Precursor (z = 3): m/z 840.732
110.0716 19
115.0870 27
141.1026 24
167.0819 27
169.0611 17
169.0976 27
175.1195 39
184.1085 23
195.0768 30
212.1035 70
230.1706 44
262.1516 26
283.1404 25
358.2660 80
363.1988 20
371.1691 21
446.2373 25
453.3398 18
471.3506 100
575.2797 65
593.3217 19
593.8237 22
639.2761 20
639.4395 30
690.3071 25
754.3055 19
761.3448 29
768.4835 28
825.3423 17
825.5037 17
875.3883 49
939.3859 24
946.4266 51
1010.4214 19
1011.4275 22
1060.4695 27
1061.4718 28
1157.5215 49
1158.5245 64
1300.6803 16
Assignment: K(tmt)LPAEGSTGDNPNANADEM(ox)TSR
How sure: 75%
Not ruled out: (tmt)-KLPAEGSTGDNPNANADEM(ox)TSR, probability 25%
Too few site-determining ions to place the modification firmly.
Precursor neutral mass: 2519.174 Da
Fragment annotation (top candidate):
mz,ion
175.1195,y1
230.1706,tag ion
262.1516,y2
283.1404,int PNA
363.1988,y3
371.1691,int NANA
446.2373,y4-CH4SO
453.3398,b2-H2O
471.3506,b2
575.2797,y5-CH4SO
593.3217,b10^2
593.8237,b10^2 13C
639.2761,y5
639.4395,b4
690.3071,y6-CH4SO
754.3055,y6
761.3448,y7-CH4SO
768.4835,b5
825.3423,y7
825.5037,b6
875.3883,y8-CH4SO
939.3859,y8
946.4266,y9-CH4SO
1010.4214,y9
1011.4275,y9 13C
1060.4695,y10-CH4SO
1061.4718,y10-CH4SO 13C
1157.5215,y11-CH4SO
1158.5245,y11-CH4SO 13C

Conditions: Sample organism: Drosophila melanogaster. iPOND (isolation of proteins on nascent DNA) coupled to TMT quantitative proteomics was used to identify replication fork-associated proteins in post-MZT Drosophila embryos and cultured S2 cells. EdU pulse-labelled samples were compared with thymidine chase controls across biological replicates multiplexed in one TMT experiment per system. Conditions of this sample: extract: iPOND streptavidin pull-down of EdU-labelled nascent chromatin; multiplexed conditions: EdU pulse and thymidine chase replicates. Digestion: trypsin. Fragmentation by HCD.